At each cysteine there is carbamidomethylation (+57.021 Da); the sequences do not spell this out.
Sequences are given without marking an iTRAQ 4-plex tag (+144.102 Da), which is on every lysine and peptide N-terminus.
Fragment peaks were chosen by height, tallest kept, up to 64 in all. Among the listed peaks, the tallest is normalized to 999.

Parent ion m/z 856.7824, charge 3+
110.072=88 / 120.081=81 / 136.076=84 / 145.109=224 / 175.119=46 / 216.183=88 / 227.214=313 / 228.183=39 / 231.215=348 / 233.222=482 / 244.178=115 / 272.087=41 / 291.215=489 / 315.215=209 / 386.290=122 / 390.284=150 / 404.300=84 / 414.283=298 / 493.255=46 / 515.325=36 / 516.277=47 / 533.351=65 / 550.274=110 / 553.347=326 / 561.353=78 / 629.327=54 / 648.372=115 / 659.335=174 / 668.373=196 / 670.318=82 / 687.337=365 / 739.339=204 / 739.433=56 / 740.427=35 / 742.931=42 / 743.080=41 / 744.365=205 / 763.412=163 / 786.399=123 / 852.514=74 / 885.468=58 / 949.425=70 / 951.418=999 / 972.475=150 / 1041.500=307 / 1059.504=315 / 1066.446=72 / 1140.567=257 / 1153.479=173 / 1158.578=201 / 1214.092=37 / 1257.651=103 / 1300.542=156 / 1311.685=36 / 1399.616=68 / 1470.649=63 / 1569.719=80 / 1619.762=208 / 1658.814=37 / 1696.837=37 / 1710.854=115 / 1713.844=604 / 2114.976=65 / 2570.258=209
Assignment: ELENGGLDSVVSDSAVIAN[+0.9840]YVK
How sure: 99%
Theoretical neutral mass: 2567.3210 Da
Error: +1.7 ppm
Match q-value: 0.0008
Observed mass: 2567.325 Da
Peak labels:
110.072=88 <?> / 120.081=81 <?> / 136.076=84 <Y immonium> / 145.109=224 <whole tag> / 175.119=46 <?> / 216.183=88 <?> / 227.214=313 <?> / 228.183=39 <?> / 231.215=348 <?> / 233.222=482 <?> / 244.178=115 <?> / 272.087=41 <?> / 291.215=489 <y1> / 315.215=209 <?> / 386.290=122 <?> / 390.284=150 <y2> / 404.300=84 <?> / 414.283=298 <?> / 493.255=46 <?> / 515.325=36 <?> / 516.277=47 <b3> / 533.351=65 <?> / 550.274=110 <?> / 553.347=326 <y3> / 561.353=78 <?> / 629.327=54 <?> / 648.372=115 <?> / 659.335=174 <?> / 668.373=196 <y4> / 670.318=82 <b5-NH3> / 687.337=365 <b5> / 739.339=204 <?> / 739.433=56 <?> / 740.427=35 <?> / 742.931=42 <?> / 743.080=41 <?> / 744.365=205 <b6> / 763.412=163 <?> / 786.399=123 <?> / 852.514=74 <?> / 885.468=58 <?> / 949.425=70 <?> / 951.418=999 <?> / 972.475=150 <b8> / 1041.500=307 <b9-H2O> / 1059.504=315 <b9> / 1066.446=72 <?> / 1140.567=257 <b10-H2O> / 1153.479=173 <?> / 1158.578=201 <b10> / 1214.092=37 <?> / 1257.651=103 <b11> / 1300.542=156 <?> / 1311.685=36 <y11> / 1399.616=68 <?> / 1470.649=63 <?> / 1569.719=80 <?> / 1619.762=208 <?> / 1658.814=37 <?> / 1696.837=37 <?> / 1710.854=115 <?> / 1713.844=604 <?> / 2114.976=65 <?> / 2570.258=209 <?>

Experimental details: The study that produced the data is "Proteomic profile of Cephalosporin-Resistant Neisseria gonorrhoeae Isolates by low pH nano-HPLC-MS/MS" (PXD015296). The biological source of the sample is Neisseria gonorrhoeae. Cells grown 20 h on GC agar, lysed in urea/SDS with sonication, reduced, alkylated, acetone-precipitated, trypsin-digested, iTRAQ 4plex labelled and pooled; high-pH RP fractionation into 12 fractions; nano-LC C18 on Q Exactive. Sample conditions: material: cells; medium: GC agar; time: 20 h growth; extract: whole-cell lysate, tryptic peptides; itraq channels: reference strain ATCC 49226 (114) and three cephalosporin-resistant clinical isolates (115, 116, 117). Digestion enzyme: trypsin. Tandem mass spectra were obtained on Q Exactive.